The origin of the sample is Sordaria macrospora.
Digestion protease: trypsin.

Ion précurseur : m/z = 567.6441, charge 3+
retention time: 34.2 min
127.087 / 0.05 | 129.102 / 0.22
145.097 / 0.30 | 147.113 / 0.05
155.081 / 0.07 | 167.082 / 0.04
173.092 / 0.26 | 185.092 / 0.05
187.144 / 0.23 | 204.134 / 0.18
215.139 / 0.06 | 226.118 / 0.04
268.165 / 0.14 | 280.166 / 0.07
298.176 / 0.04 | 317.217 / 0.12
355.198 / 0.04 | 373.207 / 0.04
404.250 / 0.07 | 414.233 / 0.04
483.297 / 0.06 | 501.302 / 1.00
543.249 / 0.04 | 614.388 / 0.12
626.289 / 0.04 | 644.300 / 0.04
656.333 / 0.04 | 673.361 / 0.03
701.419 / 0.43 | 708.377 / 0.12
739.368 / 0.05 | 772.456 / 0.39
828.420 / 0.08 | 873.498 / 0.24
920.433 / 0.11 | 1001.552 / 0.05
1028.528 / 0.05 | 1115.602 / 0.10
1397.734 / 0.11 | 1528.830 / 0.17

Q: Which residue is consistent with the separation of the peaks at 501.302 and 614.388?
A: A gap of 113.086 fits leucine or isoleucine (L/I), residue mass 113.084.

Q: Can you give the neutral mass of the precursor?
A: It comes to 1699.910 Da, via (m/z − 1.00728) × 3.

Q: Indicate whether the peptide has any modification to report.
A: No, there is none to report.

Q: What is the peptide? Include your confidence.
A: ATLGDKNQTASLPSLGK
Reliability: almost certain, 99%

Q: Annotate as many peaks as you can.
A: 129.102 y1-H2O; 145.097 a2; 147.113 y1; 155.081 b2-H2O; 167.082 PS-H2O internal; 173.092 b2; 185.092 PS internal; 187.144 TL-CO internal; 204.134 y2; 215.139 TL internal; 268.165 b3-H2O; 280.166 SLP-H2O internal; 298.176 SLP internal; 317.217 y3; 355.198 PSLG internal; 373.207 TASL internal; 404.250 y4; 414.233 LGDK internal; 501.302 y5; 614.388 y6; 701.419 y7; 708.377 y14 2+; 772.456 y8; 828.420 b8; 873.498 y9; 1001.552 y10; 1115.602 y11; 1397.734 y14-H2O; 1528.830 y15